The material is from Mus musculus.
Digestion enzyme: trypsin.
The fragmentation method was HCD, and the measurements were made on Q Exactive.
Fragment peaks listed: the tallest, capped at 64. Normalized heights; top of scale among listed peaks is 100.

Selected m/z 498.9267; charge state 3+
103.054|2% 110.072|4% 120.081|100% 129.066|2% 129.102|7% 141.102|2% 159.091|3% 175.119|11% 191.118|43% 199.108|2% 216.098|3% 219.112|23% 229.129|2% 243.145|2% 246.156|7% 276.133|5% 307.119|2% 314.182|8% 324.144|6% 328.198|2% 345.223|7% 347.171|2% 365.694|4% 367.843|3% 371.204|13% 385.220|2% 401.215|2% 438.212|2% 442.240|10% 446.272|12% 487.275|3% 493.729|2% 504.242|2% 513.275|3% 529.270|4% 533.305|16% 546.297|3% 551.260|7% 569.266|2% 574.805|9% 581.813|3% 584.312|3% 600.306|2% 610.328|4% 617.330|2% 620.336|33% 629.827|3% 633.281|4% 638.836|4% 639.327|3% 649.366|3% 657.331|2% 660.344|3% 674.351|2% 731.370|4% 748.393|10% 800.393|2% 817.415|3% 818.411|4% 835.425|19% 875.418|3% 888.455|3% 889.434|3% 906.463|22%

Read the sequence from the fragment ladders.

The precursor appears at m/z 498.9267 with charge 3+; its neutral mass is 1493.758 Da.

y-ion series, C-terminus onward, starting at 19.018 (water plus a proton):
y1 175.119: +156.101 = R
y2 246.156: +71.037 = A
y3 345.223: +99.067 = V
y4 446.272: +101.049 = T
y5 533.305: +87.033 = S
y6 620.336: +87.031 = S
y7 748.393: +128.057 = Q
y8 835.425: +87.032 = S
y9 906.463: +71.038 = A
The gap from the last y ion to the whole peptide (MH+) is 588.30, which corresponds to residues not identified by this step

b-ion ladder, read starting at the N-terminus, from a single proton (1.007):
b2 219.112: +218.105 = a gap (could be A + F, in either order)
b3 276.133: +57.021 = G
b4 347.171: +71.038 = A
b? 660.344: +313.173 = residues not identified by this step

b 347.171 plus y 906.463 differs from the neutral mass plus two protons by 242.14 = a gap (could be E + L/I, or K + N, in either order)

What the steps support is (218.105 Da)GA(242.14 Da)ASQSSTVAR; they leave the rest open.

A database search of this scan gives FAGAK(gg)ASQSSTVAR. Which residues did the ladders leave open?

Gap 218.105 -> FA (218.106)
Gap 242.14 -> K(gg) (242.138)
Its calculated mass is 1493.759 Da, and the precursor gives 1493.758.

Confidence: 99%
Assigned peaks: 120.081 (imm(F)) | 129.066 (int(AG)) | 175.119 (y(1)) | 191.118 (a(2)) | 216.098 (int(SQ)) | 219.112 (b(2)) | 229.129 (y(2)-NH3) | 246.156 (y(2)) | 276.133 (b(3)) | 314.182 (int(AK(gg))) | 328.198 (y(3)-NH3) | 345.223 (y(3)) | 347.171 (b(4)) | 365.694 (y(7)-H2O^2) | 371.204 (int(GAK(gg))) | 385.220 (int(AK(gg)A)) | 401.215 (int(K(gg)AS)) | 442.240 (int(AGAK(gg))) | 446.272 (y(4)) | 529.270 (int(K(gg)ASQ)) | 533.305 (y(5)) | 574.805 (y(10)^2) | 610.328 (y(11)^2) | 620.336 (y(6)) | 629.827 (y(12)-H2O^2) | 638.836 (y(12)^2) | 660.344 (b(6)) | 674.351 (y(13)^2) | 731.370 (y(7)-NH3) | 748.393 (y(7)) | 817.415 (y(8)-H2O) | 835.425 (y(8)) | 888.455 (y(9)-H2O) | 889.434 (y(9)-NH3) | 906.463 (y(9))